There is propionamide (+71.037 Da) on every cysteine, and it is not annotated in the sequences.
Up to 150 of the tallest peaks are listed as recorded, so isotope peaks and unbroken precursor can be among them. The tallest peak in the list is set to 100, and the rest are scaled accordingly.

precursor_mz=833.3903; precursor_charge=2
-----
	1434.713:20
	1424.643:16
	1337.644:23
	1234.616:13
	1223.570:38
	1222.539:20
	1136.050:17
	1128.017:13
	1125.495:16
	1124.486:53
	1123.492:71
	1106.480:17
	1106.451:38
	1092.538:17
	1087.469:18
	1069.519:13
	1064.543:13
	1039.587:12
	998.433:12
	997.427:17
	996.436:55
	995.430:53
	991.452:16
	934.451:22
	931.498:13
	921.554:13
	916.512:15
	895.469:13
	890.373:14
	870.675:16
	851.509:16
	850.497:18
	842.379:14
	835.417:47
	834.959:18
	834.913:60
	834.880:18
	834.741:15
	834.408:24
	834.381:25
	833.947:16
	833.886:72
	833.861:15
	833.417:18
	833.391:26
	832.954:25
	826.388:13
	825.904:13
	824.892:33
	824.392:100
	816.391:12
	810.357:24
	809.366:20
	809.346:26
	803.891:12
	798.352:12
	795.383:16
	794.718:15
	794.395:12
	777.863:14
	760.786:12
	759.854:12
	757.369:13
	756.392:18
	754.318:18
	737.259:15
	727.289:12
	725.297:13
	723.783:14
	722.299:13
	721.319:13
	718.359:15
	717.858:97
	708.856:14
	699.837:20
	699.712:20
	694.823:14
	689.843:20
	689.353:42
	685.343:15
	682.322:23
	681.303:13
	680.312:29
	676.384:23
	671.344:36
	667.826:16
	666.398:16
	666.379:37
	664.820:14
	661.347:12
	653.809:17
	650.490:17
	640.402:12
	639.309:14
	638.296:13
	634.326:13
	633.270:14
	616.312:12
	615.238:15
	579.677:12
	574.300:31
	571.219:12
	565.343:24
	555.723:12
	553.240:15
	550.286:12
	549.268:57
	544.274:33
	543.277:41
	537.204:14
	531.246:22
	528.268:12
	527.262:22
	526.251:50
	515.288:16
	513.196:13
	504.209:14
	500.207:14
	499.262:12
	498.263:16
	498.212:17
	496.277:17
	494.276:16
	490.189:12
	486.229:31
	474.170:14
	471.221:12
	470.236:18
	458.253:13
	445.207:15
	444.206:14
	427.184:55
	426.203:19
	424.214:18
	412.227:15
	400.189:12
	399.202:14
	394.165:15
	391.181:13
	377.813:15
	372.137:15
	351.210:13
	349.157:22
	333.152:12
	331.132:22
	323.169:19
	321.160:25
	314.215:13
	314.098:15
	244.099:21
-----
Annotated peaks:
- y2+ +CK, 321.160
- y4+ +EV, 549.268
- y5+ +M, 680.312
- y6+ +E, 809.346
- y7+ +W, 995.430
- y7++, 498.212
- y8+ +Q, 1123.492
- y9+ +V, 1222.539
- b4+, 444.206
- b5+ +V, 543.277
- b6+ +Q, 671.344
- y8-NH3+, 1106.451
- y8-H2O++, 553.240
- b3-NH3+, 314.098
- b4-H2O+, 426.203
- b4-NH3+, 427.184
- b5-NH3+, 526.251
- p-H2O++, 824.392
- p-H2O++ isotope, 824.892
- y7+ isotope, 996.436
- y8+ isotope, 1124.486
- y8+ 2nd isotope, 1125.495
Best candidate: QDSLVQWEMEVCK (0.99)
Share of listed intensity explained: 26%; Bond coverage: 7 of 12; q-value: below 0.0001; From protein: Serine/threonine-protein kinase MARK1 (MARK1, Q9P0L2); Location: 749-761; Protein's organism: Homo sapiens

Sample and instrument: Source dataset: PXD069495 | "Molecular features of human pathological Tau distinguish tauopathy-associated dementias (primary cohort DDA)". Biological source: Homo sapiens. Sample details: material: cerebral cortex; clinical group: chronic traumatic encephalopathy; extract: sarkosyl-insoluble fraction. Digestion protease: trypsin. Instrument: timsTOF Pro.